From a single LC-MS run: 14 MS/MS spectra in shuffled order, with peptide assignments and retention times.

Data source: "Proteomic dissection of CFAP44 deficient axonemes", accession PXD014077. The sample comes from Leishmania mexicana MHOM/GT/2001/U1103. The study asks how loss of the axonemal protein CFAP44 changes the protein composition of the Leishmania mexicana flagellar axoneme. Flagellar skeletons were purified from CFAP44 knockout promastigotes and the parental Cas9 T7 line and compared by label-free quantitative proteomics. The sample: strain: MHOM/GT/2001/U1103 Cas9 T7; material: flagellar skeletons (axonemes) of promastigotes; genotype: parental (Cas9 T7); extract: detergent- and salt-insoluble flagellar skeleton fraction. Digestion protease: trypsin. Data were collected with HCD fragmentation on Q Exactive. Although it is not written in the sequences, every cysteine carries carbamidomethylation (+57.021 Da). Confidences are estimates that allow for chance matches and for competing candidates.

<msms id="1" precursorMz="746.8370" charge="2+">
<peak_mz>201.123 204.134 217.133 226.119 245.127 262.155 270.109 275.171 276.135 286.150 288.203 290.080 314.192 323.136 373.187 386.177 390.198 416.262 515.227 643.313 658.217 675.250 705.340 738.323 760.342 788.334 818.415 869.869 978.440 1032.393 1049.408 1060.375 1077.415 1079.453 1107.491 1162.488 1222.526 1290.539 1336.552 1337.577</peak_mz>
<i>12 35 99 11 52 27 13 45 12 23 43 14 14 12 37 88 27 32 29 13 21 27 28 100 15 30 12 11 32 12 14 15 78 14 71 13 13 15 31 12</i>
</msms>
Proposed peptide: RNDECICELQR
Confidence: 0.99
Peak identities: y3 (416.262), y5 (705.340), y6 (818.415), y7 (978.440), y8 (1107.491), y9 (1222.526), y10 (1336.552), b3 (386.177), b4 (515.227), b5 (675.250), b6 (788.334), b8 (1077.415), y2-17 (286.150), b5-17 (658.217), b8-17 (1060.375), a6 (760.342), a8 (1049.408), p-17^2+ (738.323), internal-EC (290.080)
tR = 24.8 min

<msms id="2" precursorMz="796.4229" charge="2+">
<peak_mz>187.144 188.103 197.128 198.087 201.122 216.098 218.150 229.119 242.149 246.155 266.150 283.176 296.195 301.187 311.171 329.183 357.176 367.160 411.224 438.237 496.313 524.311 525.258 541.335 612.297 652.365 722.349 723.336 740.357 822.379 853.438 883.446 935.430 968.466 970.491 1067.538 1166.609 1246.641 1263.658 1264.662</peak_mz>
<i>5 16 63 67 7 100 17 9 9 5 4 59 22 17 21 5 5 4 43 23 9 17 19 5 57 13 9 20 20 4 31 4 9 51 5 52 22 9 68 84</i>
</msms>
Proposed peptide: GGTLPVVDLQSSGYAK
Confidence: 0.99
Peak identities: y2 (218.150), y4 (438.237), y6 (612.297), y7 (740.357), y8 (853.438), y9 (968.466), y10 (1067.538), y11 (1166.609), y12 (1263.658), b3 (216.098), b4 (329.183), y2-17 (201.122), y7-18 (722.349), y7-17 (723.336), y12-17 (1246.641), b3-18 (198.087), b4-18 (311.171), a3 (188.103), a4 (301.187), internal-PV (197.128), internal-DL (229.119), internal-LQ (242.149), internal-PVV (296.195), internal-DLQ (357.176), internal-PVVD (411.224), internal-PVVDL (524.311), internal-PVVDLQ (652.365), y12 iso1 (1264.662)
tR = 50.6 min

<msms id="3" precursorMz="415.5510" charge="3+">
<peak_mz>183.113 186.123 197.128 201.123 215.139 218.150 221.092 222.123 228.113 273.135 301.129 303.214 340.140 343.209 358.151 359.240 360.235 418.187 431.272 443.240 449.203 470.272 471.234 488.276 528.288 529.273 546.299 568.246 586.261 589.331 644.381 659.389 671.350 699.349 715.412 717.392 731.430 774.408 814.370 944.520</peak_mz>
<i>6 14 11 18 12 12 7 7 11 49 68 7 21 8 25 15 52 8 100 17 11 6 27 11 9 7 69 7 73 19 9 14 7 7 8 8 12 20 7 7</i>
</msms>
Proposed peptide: HYGIDLDAGKR
Confidence: 0.99
Peak identities: y2 (303.214), y3 (360.235), y4 (431.272), y5 (546.299), y6 (659.389), y7 (774.408), y9 (944.520), b2 (301.129), b3 (358.151), b4 (471.234), b5 (586.261), b6 (699.349), b7 (814.370), y3-17 (343.209), y5-18 (528.288), y5-17 (529.273), b3-18 (340.140), b5-18 (568.246), a2 (273.135), a4 (443.240), a6 (671.350), internal-GK (186.123), internal-YG (221.092), internal-YGID (449.203)
tR = 28.1 min

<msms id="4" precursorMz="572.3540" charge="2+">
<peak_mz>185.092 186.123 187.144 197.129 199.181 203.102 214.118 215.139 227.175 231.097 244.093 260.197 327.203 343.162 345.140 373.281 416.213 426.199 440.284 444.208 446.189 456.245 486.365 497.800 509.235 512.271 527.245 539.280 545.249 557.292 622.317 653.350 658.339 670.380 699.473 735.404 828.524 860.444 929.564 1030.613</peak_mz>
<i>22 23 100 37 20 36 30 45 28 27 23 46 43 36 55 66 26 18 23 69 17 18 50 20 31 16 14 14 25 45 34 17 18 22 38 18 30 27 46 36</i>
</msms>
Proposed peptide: ITTENVILIK
Confidence: 0.99
Peak identities: y2 (260.197), y3 (373.281), y4 (486.365), y6 (699.473), y7 (828.524), y8 (929.564), y9 (1030.613), b2 (215.139), b6 (658.339), b2-18 (197.129), a2 (187.144), internal-NVI (327.203), internal-ENV (343.162), internal-TEN (345.140), internal-NVIL (440.284), internal-TENV (444.208), internal-TTEN (446.189), internal-ENVI (456.245)
tR = 49.0 min

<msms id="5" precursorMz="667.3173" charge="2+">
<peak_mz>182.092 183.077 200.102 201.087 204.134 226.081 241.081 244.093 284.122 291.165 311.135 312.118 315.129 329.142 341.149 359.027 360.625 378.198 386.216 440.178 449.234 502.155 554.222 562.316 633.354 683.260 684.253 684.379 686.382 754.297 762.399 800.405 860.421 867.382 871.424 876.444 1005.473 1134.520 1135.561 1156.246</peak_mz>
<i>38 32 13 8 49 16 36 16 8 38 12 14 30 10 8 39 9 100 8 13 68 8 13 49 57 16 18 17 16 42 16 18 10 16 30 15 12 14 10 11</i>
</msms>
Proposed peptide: QAEENEALASSGK
Confidence: 0.99
Peak identities: y2 (204.134), y3 (291.165), y4 (378.198), y5 (449.234), y6 (562.316), y7 (633.354), y8 (762.399), y9 (876.444), y10 (1005.473), y11 (1134.520), b2 (200.102), b3 (329.142), b2-18 (182.092), b2-17 (183.077), b3-18 (311.135), b3-17 (312.118), b4-18 (440.178), b5-18 (554.222), b6-18 (683.260), b6-17 (684.253), b7-18 (754.297), b8-18 (867.382), internal-AE (201.087), internal-EN-18 (226.081), internal-EN (244.093), internal-NEA (315.129)
tR = 18.4 min

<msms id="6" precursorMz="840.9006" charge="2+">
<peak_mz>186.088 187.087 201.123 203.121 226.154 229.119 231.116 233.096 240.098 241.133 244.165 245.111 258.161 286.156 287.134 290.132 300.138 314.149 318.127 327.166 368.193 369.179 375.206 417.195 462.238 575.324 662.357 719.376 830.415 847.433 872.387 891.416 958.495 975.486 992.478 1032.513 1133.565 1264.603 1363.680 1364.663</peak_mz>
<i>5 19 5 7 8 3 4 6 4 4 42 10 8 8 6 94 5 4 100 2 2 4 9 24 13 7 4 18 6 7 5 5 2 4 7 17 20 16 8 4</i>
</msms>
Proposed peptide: MWVMTGQQGSLSMPK
Confidence: 0.99
Peak identities: y2 (244.165), y3 (375.206), y4 (462.238), y5 (575.324), y6 (662.357), y7 (719.376), y8 (847.433), y9 (975.486), y10 (1032.513), y11 (1133.565), y12 (1264.603), y13 (1363.680), b2 (318.127), b3 (417.195), y2-18 (226.154), y8-17 (830.415), a2 (290.132), internal-GQ (186.088), internal-SL (201.123), internal-VM-28 (203.121), internal-VM (231.116), internal-MT (233.096), internal-WV-28 (258.161), internal-WV (286.156), internal-TGQ (287.134)
tR = 56.1 min

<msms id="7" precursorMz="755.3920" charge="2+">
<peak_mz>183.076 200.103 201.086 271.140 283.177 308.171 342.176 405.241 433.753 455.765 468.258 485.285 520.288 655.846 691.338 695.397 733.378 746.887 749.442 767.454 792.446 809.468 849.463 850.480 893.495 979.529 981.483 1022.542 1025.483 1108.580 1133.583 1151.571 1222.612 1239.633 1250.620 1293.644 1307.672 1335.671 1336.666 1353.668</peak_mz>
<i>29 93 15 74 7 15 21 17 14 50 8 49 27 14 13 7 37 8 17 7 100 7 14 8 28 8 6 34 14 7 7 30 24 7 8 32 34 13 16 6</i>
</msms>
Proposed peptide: AQAAEETPARPAAAR
Confidence: 0.99
Peak identities: y5 (485.285), y8 (809.468), y8^2+ (405.241), y9^2+ (455.765), y10^2+ (520.288), y12 (1239.633), y13^2+ (655.846), b2 (200.103), b3 (271.140), b4 (342.176), b10 (1025.483), b14 (1335.671), y5-17 (468.258), y7-17 (695.397), y8-17 (792.446), y9-17 (893.495), y10-17 (1022.542), y11-17 (1151.571), y12-17 (1222.612), y13-17 (1293.644), b2-17 (183.076), a14 (1307.672), p-17^2+ (746.887), internal-AE (201.086), b14 iso1 (1336.666)
tR = 16.6 min

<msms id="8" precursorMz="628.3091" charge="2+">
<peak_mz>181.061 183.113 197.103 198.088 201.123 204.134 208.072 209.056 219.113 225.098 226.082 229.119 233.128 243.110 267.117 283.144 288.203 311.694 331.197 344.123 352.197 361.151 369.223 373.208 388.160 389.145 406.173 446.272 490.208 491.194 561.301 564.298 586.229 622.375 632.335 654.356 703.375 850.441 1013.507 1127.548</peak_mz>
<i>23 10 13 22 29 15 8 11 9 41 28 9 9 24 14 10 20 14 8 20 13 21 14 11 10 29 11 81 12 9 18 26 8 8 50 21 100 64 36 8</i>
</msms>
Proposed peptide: QNYFAADATVR
Confidence: 0.99
Peak identities: y4 (446.272), y5 (561.301), y6 (632.335), y7 (703.375), y8 (850.441), y9 (1013.507), y10 (1127.548), b2 (243.110), b3 (406.173), b2-18 (225.098), b2-17 (226.082), b3-18 (388.160), b3-17 (389.145), internal-TV-18 (183.113), internal-TV (201.123), internal-FA (219.113)
tR = 37.7 min

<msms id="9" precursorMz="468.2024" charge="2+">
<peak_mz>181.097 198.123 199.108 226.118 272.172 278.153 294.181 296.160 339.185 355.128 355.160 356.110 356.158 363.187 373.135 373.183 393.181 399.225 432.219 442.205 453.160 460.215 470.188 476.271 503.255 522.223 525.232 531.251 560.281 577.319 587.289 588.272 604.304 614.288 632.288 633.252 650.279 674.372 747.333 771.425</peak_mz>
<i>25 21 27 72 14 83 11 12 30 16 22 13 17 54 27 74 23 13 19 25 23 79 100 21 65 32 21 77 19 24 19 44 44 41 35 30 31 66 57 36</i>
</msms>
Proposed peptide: GMPQEDMK
Confidence: 0.99
Peak identities: y2 (278.153), y3 (393.181), y4 (522.223), y5 (650.279), y6 (747.333), y5-17 (633.252)
tR = 20.4 min

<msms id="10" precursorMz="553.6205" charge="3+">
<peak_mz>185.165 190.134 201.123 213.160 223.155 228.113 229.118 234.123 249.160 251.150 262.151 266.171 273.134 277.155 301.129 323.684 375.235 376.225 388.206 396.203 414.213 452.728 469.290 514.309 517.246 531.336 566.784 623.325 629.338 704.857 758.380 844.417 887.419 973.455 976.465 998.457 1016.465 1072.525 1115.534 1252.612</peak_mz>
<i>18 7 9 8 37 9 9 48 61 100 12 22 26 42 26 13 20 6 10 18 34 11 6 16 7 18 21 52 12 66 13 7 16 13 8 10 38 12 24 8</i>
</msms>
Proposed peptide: LHYLVEEEDRLSR
Confidence: 0.99
Peak identities: y2 (262.151), y3 (375.235), y4 (531.336), y4^2+ (266.171), y5^2+ (323.684), y6^2+ (388.206), y7^2+ (452.728), y8^2+ (517.246), y9^2+ (566.784), y10^2+ (623.325), y11^2+ (704.857), b2 (251.150), b3 (414.213), y4-17 (514.309), y5-17 (629.338), y6-17 (758.380), y7-17 (887.419), y8-17 (1016.465), y9-17 (1115.534), b3-18 (396.203), a2 (223.155), internal-LV-28 (185.165), internal-LS (201.123), internal-LV (213.160), internal-VE (229.118), internal-YL-28 (249.160), internal-HY-28 (273.134), internal-YL (277.155), internal-HY (301.129), internal-YLV (376.225)
tR = 36.2 min

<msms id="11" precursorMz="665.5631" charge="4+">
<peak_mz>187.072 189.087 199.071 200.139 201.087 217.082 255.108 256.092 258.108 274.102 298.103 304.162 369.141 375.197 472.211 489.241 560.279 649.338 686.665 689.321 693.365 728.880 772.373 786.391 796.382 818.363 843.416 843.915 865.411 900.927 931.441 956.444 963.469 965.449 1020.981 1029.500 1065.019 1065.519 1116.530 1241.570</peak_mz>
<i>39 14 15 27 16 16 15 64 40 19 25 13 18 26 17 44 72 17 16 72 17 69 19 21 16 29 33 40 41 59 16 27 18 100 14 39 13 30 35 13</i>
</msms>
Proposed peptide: GSEADAAKEDNDALRGQLEEANAER
Confidence: 0.99
Peak identities: y2 (304.162), y3 (375.197), y4 (489.241), y5 (560.279), y6 (689.321), y7 (818.363), y8 (931.441), y10 (1116.530), y12^2+ (693.365), y13^2+ (728.880), y14^2+ (786.391), y15^2+ (843.416), y16^2+ (900.927), y17^2+ (965.449), y18^2+ (1029.500), y18^3+ (686.665), y19^2+ (1065.019), y21^3+ (772.373), b3 (274.102), y4-17 (472.211), y17-18^2+ (956.444), y18-17^2+ (1020.981), b3-18 (256.092), internal-AD (187.072), internal-SE-28 (189.087), internal-SE-18 (199.071), internal-AK (200.139), internal-EA (201.087), internal-SE (217.082), internal-ADA (258.108), y15^2+ iso1 (843.915), y19^2+ iso1 (1065.519)
tR = 33.8 min

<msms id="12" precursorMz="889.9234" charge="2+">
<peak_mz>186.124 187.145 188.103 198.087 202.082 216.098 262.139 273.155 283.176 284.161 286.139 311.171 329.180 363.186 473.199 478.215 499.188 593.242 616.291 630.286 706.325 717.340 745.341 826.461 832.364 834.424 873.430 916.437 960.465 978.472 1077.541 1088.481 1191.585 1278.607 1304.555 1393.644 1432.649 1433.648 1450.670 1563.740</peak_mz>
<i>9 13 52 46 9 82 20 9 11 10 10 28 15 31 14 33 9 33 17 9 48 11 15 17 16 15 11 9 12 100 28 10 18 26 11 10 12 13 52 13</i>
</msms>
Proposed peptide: NTLGDSNVSGKLDDTDK
Confidence: 0.99
Peak identities: y2 (262.139), y3 (363.186), y4 (478.215), y5 (593.242), y6 (706.325), y7 (834.424), y9 (978.472), y10 (1077.541), y11 (1191.585), y12 (1278.607), y13 (1393.644), y14 (1450.670), y15 (1563.740), b2 (216.098), b3 (329.180), y8-18 (873.430), y9-18 (960.465), y14-18 (1432.649), y14-17 (1433.648), b2-18 (198.087), b3-18 (311.171), a2 (188.103), internal-GK (186.124), internal-SN (202.082), internal-SGK (273.155), internal-LGD (286.139)
tR = 25.4 min

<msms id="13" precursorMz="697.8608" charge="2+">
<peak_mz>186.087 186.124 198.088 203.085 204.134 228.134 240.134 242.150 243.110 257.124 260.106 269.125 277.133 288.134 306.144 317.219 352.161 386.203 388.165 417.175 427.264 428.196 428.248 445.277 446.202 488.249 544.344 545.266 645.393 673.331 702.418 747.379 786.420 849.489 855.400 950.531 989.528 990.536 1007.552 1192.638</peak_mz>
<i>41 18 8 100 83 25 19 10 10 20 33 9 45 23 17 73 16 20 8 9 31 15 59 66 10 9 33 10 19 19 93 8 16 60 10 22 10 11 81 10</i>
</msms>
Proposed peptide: MAGQGTFGTVQLGK
Confidence: 0.99
Peak identities: y2 (204.134), y3 (317.219), y4 (445.277), y5 (544.344), y6 (645.393), y7 (702.418), y8 (849.489), y9 (950.531), y10 (1007.552), y12 (1192.638), b2 (203.085), b3 (260.106), b4 (388.165), y2-18 (186.124), y4-18 (427.264), y4-17 (428.248), internal-GQ (186.087), internal-VQ (228.134), internal-QL (242.150), internal-GQG (243.110), internal-AGQ (257.124), internal-GTF-18 (288.134), internal-GTF (306.144), internal-GTVQ (386.203)
tR = 42.8 min

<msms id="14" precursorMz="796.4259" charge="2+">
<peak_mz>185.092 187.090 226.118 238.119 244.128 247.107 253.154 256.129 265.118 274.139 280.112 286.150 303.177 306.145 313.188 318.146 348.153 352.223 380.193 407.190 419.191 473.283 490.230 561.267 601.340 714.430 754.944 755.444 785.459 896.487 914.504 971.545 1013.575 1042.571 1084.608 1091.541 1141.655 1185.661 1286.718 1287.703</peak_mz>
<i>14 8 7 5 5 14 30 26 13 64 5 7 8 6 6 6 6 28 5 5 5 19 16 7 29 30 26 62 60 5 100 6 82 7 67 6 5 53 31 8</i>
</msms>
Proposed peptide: AAYTTAVEALQAVQR
Confidence: 0.99
Peak identities: y2 (303.177), y4 (473.283), y5 (601.340), y6 (714.430), y7 (785.459), y8 (914.504), y9 (1013.575), y10 (1084.608), y11 (1185.661), y12 (1286.718), b3 (306.145), b4 (407.190), y2-17 (286.150), y8-18 (896.487), b5-18 (490.230), b6-18 (561.267), internal-YT-18 (247.107), internal-TTA-18 (256.129), internal-YT (265.118), internal-TTA (274.139), internal-ALQ (313.188)
tR = 56.0 min